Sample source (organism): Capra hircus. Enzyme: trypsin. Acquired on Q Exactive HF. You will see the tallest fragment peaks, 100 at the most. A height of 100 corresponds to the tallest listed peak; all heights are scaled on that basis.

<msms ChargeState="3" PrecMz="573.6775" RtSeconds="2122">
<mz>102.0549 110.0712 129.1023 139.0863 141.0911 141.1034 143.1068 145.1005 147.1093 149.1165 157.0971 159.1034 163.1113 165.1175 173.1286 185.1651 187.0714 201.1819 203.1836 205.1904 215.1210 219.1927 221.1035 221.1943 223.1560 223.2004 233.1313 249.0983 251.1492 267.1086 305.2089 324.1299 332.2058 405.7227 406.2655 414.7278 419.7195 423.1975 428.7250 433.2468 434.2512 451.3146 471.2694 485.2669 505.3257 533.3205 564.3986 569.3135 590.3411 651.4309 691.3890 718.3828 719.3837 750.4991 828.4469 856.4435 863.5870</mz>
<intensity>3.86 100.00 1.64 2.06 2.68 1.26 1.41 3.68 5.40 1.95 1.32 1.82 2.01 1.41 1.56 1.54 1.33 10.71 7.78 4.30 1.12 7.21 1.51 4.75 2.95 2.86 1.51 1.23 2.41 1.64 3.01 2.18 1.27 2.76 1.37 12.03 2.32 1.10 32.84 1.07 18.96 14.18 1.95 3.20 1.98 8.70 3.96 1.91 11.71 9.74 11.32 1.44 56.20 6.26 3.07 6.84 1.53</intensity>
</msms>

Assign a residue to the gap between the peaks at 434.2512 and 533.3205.
Here the gap is 99.0693, a match for valine (V) with its residue mass of 99.0684.

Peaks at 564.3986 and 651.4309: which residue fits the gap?
The gap equals 87.0323 and corresponds to serine (S), which has a residue mass of 87.0320.

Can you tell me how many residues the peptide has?
10 residues.

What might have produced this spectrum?
#1 (+304.21)-EVGEHLVSIK(+304.21) (0.99)

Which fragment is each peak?
102.0549 immonium E | 110.0712 immonium H | 129.1023 internal-VG-CO | 157.0971 internal-VG | 187.0714 internal-GE | 223.1560 internal-HL-CO | 249.0983 internal-EH-H2O | 251.1492 internal-HL | 267.1086 internal-EH | 305.2089 tag ion | 324.1299 internal-GEH | 419.7195 b5-H2O^2 | 423.1975 internal-VGEH | 428.7250 b5^2 | 434.2512 b1 | 451.3146 y1 | 485.2669 b6^2 | 505.3257 a2 | 533.3205 b2 | 564.3986 y2 | 569.3135 b8-H2O^2 | 590.3411 b3 | 651.4309 y3 | 691.3890 a4 | 719.3837 b4 | 750.4991 y4 | 828.4469 a5 | 856.4435 b5 | 863.5870 y5

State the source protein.
Filamin B (FLNB, A0A452ETD8), residues 1970 to 1979; number of other genes with the same peptide: 8.